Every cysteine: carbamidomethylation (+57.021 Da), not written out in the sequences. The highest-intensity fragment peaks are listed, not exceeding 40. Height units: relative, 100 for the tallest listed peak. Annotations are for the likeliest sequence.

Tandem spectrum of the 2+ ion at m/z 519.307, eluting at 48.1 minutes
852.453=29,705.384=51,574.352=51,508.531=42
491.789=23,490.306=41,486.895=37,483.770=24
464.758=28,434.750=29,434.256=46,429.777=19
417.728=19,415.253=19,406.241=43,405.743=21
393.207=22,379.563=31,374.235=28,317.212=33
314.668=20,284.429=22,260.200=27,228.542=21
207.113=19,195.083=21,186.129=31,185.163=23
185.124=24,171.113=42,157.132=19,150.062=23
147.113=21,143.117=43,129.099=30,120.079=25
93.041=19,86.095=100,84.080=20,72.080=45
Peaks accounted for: Imm-L/I = 86.095, y(6)+ = 574.352, y(9)++ = 434.256, Imm-V = 72.080, a(2)+ = 143.117, b(2)+ = 171.113, y(3)+ = 317.212, y(4)+ = 374.235, y(2)+ = 260.200, y(1)+ = 147.113, y(8)++ = 405.743, Imm-K-NH3 = 84.080
Match: GIGHVSIGGLK
Conf.: near certain
Lower-ranked matches: none
Mods: none | Elemental formula: C46H80N14O13 | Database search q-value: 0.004 | Protein match: Polyphenol oxidase (L484_012131, W9RDC2) | Peptide ends: one end was not made by the enzyme

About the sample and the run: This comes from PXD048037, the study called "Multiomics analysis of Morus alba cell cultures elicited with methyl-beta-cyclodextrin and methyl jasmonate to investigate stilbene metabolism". Organism(s): Morus alba. Conditions of this sample: material: suspension culture cells; extract: total protein, phenol extraction, tryptic digest. The peptides result from digestion with trypsin. Fragmentation was carried out by CID, with 6550 iFunnel Q-TOF LC/MS as the instrument.